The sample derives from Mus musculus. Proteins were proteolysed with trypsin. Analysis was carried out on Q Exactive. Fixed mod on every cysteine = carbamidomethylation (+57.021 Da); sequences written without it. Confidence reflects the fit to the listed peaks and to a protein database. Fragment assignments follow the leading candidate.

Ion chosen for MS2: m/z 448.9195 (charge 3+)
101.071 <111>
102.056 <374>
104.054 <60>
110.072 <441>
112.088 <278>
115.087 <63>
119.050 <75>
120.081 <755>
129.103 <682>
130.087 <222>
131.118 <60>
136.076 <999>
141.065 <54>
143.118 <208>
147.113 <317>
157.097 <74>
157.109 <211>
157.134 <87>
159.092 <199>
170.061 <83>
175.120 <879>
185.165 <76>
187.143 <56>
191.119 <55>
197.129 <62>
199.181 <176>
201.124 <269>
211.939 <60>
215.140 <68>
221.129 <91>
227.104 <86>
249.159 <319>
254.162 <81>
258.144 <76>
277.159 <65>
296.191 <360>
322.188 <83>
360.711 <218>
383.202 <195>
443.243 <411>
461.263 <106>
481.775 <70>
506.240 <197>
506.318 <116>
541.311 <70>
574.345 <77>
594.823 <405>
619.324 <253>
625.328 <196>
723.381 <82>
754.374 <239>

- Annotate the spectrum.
  y1 175.120, y4^2 296.191, y5^2 360.711, y7^2 481.775, y9^2 594.823, b2 254.162, b3 383.202, b5 625.328, b6 754.374, y1-H2O 157.109, y3-NH3 461.263, y4-NH3 574.345, prec-NH3^3 443.243, Imm-E 102.056, Imm-R-NH3 112.088, Imm-F 120.081

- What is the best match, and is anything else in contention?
  RPELEEIFRR
Est. probability: 0.99

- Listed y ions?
  y1, y4, y5, y7 and y9.